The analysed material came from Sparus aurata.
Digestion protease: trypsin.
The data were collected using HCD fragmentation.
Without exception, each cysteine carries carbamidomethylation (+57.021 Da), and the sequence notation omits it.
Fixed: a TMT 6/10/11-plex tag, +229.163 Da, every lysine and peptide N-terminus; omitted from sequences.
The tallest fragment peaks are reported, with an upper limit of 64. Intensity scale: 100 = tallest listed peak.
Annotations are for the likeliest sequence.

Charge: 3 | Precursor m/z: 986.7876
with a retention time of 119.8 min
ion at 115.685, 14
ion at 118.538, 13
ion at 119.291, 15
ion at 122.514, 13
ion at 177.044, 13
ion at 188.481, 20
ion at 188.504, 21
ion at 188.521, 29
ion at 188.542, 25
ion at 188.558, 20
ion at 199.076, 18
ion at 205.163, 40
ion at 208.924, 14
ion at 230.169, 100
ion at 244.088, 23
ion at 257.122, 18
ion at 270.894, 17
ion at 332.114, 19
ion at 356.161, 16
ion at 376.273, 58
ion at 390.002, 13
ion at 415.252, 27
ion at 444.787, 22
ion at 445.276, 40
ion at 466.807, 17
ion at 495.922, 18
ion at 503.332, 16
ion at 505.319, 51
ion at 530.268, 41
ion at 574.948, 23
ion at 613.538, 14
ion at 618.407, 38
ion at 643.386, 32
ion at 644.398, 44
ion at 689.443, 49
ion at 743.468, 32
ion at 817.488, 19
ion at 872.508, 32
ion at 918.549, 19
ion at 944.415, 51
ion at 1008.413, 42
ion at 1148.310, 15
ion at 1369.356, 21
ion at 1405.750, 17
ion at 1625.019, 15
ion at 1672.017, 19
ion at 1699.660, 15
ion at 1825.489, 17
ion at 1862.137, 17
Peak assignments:
m/z 376.273: y1 +K
m/z 505.319: y2 +E
m/z 618.407: y3 +L
m/z 689.443: y4 +A
m/z 817.488: y5 +Q
m/z 918.549: y6 +T
m/z 415.252: b2 +NA
m/z 530.268: b3 +D
m/z 1008.413: b7
m/z 944.415: b7-64
m/z 332.114: int(SED)
m/z 230.169: intact tag
Proposed peptide: NADM[Oxidation]SEDMQQDAVECATQALEK
Confidence in the match: fairly high
Mods: oxidation on M4 | Share of listed intensity explained: 40% | Backbone bonds with an ion: 9 of 21 | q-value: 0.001 | Taxon: Sparus aurata | Order not fixed by the main ion series: N1-A2, M4-D7, M8-A16